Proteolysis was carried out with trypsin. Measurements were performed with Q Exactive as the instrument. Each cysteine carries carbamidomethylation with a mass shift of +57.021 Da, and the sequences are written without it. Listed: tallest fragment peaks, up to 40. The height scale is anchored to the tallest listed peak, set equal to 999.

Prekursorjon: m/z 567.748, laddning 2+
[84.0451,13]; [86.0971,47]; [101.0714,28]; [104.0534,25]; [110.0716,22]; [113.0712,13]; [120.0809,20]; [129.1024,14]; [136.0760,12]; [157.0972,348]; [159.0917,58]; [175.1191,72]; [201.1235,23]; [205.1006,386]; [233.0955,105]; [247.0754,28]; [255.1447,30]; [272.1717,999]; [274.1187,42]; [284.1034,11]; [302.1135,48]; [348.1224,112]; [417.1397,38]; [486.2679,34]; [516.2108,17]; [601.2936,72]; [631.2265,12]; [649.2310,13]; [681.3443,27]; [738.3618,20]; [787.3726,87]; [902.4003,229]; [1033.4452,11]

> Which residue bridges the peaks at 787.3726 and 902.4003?
For a gap of 115.0277, the match is aspartate (D), with residue mass 115.0269.

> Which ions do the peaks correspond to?
175.1191 [y1], 272.1717 [y2], 486.2679 [y4], 601.2936 [y5], 787.3726 [y6], 902.4003 [y7], 1033.4452 [y8], 233.0955 [b2], 348.1224 [b3], 649.2310 [b5], 255.1447 [y2-17], 205.1006 [a2], 247.0754 [int MD], 274.1187 [int DW-28], 302.1135 [int DW], 417.1397 [int DWD], 516.2108 [int DWDV], 104.0534 [immonium M], 159.0917 [immonium W]

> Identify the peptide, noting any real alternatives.
TMDWDVDPR
Confidence: confident

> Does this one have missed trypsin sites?
None present.

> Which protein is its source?
Linear amide C-N hydrolase (F7D13_02870, A0ABX6EG14, Methylocystis rosea), residues 43 to 51 (other genes whose proteins hold it: 1).

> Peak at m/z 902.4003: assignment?
For m/z 902.4003, the assignment is y7: the last 7 residues (DWDVDPR), charge 1+.

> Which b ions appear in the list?
b2, b3 and b5.